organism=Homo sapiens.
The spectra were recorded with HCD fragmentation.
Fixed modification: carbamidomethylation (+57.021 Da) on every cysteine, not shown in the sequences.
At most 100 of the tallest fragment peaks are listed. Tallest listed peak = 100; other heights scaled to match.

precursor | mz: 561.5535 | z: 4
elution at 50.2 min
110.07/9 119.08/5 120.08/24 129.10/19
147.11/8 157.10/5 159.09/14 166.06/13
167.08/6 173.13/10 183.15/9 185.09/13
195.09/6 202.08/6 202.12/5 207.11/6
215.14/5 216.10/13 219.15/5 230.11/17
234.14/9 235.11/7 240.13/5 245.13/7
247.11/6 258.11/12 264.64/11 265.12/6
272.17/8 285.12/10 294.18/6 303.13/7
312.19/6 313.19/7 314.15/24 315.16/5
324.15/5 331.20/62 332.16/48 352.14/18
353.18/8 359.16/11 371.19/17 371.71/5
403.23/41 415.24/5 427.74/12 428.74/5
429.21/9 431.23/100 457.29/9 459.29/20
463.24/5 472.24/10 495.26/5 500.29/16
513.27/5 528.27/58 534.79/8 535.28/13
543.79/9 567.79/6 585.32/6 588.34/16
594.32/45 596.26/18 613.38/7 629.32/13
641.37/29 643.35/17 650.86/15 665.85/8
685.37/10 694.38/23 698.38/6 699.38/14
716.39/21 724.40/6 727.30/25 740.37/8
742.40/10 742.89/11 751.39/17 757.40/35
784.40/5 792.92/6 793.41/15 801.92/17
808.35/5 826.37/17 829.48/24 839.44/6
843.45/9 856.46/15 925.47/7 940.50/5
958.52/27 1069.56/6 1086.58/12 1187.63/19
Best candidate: PSFVPITNSLTQELQEKPSK (confident)
Monoisotopic mass: 2242.1845 Da
Error: +0.2 ppm
Bond coverage: 17 of 19
Neutral mass: 2242.185 Da
Ions assigned:
m/z 120.08: imm F
m/z 129.10: y1-H2O
m/z 147.11: y1
m/z 157.10: a2
m/z 167.08: b2-H2O
m/z 185.09: b2
m/z 202.08: int(NS)
m/z 202.12: int(TQ-CO)
m/z 207.11: int(SF-CO)
m/z 215.14: int(IT)
m/z 216.10: int(TN)
m/z 230.11: int(TQ)
m/z 234.14: y2
m/z 235.11: int(SF)
m/z 258.11: int(QE)
m/z 285.12: int(TNS-H2O)
m/z 294.18: int(PIT-H2O)
m/z 303.13: int(TNS)
m/z 312.19: int(PIT)
m/z 313.19: y3-H2O
m/z 314.15: b3-H2O
m/z 315.16: int(NSL)
m/z 331.20: y3
m/z 332.16: b3
m/z 353.18: int(QEL-H2O)
m/z 359.16: int(TQE)
m/z 371.19: int(QEL)
m/z 403.23: a4
m/z 415.24: y7++
m/z 431.23: b4
m/z 459.29: y4
m/z 472.24: int(LTQE)
m/z 513.27: int(PITNS)
m/z 534.79: y9-H2O++
m/z 535.28: y9-NH3++
m/z 543.79: y9++
m/z 585.32: y10-H2O++
m/z 588.34: y5
m/z 594.32: y10++
m/z 641.37: b6
m/z 650.86: y11++
m/z 685.37: y12-H2O++
m/z 694.38: y12++
m/z 698.38: y6-H2O
m/z 716.39: y6
m/z 724.40: b7-H2O
m/z 742.40: y13-H2O++
m/z 742.89: y13-NH3++
m/z 751.39: y13++
m/z 792.92: y14-H2O++
m/z 793.41: y14-NH3++
m/z 801.92: y14++
m/z 829.48: y7
m/z 839.44: b8-NH3
m/z 856.46: b8
m/z 925.47: b9-H2O
m/z 940.50: y8-H2O
m/z 958.52: y8
m/z 1069.56: y9-NH3
m/z 1086.58: y9
m/z 1187.63: y10